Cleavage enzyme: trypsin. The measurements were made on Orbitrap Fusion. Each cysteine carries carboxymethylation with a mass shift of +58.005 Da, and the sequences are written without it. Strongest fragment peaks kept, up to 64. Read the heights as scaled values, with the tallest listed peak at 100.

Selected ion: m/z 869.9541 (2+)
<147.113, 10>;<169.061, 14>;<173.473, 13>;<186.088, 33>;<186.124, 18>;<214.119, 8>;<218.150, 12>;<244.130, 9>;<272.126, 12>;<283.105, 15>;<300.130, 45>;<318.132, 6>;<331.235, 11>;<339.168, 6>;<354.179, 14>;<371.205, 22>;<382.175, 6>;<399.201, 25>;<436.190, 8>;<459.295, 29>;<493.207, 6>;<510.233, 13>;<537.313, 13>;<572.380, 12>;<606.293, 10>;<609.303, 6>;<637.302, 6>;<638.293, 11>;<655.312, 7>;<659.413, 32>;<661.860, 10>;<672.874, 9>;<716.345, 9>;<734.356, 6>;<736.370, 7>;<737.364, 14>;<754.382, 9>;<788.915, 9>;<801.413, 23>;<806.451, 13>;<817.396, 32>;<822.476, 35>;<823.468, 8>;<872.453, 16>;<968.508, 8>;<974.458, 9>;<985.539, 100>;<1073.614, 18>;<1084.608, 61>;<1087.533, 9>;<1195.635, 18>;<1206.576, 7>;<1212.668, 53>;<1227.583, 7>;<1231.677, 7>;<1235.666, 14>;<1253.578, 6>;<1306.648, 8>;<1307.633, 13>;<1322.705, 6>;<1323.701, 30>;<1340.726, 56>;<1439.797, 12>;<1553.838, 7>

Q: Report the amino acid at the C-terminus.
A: K, that is, lysine.

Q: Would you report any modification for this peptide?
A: No modification to report.

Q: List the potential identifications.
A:
- GQNVQQVYYSIGALAK: 0.90

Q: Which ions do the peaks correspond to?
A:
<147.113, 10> [y1];<169.061, 14> [b2-NH3];<173.473, 13> [?];<186.088, 33> [b2];<186.124, 18> [int(NV-CO)];<214.119, 8> [int(NV)];<218.150, 12> [y2];<244.130, 9> [?];<272.126, 12> [?];<283.105, 15> [b3-NH3];<300.130, 45> [b3];<318.132, 6> [?];<331.235, 11> [y3];<339.168, 6> [?];<354.179, 14> [?];<371.205, 22> [a4];<382.175, 6> [b4-NH3];<399.201, 25> [b4];<436.190, 8> [?];<459.295, 29> [y5];<493.207, 6> [?];<510.233, 13> [b5-NH3];<537.313, 13> [?];<572.380, 12> [y6];<606.293, 10> [?];<609.303, 6> [?];<637.302, 6> [b6-H2O];<638.293, 11> [b6-NH3];<655.312, 7> [b6];<659.413, 32> [y7];<661.860, 10> [y12-H2O^2+];<672.874, 9> [?];<716.345, 9> [?];<734.356, 6> [?];<736.370, 7> [b7-H2O];<737.364, 14> [b7-NH3];<754.382, 9> [b7];<788.915, 9> [?];<801.413, 23> [?];<806.451, 13> [?];<817.396, 32> [?];<822.476, 35> [y8];<823.468, 8> [?];<872.453, 16> [?];<968.508, 8> [y9-NH3];<974.458, 9> [?];<985.539, 100> [y9];<1073.614, 18> [?];<1084.608, 61> [y10];<1087.533, 9> [?];<1195.635, 18> [y11-NH3];<1206.576, 7> [?];<1212.668, 53> [y11];<1227.583, 7> [?];<1231.677, 7> [?];<1235.666, 14> [?];<1253.578, 6> [?];<1306.648, 8> [?];<1307.633, 13> [?];<1322.705, 6> [y12-H2O];<1323.701, 30> [y12-NH3];<1340.726, 56> [y12];<1439.797, 12> [y13];<1553.838, 7> [y14]

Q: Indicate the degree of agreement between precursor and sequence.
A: The calculated m/z comes out at 869.9598, for an error of -6.5 ppm.

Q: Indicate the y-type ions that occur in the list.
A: y1, y2, y3, y5, y6, y7, y8, y9, y10, y11, y12, y13 and y14.

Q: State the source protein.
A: Myosin-6 (MYH6, A0A5G2R2R6), residues 415 to 430 (not unique: other genes encoding it, 5).

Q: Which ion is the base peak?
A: mz=985.539; ion=y9; description=the last 9 residues (YYSIGALAK), charge 1+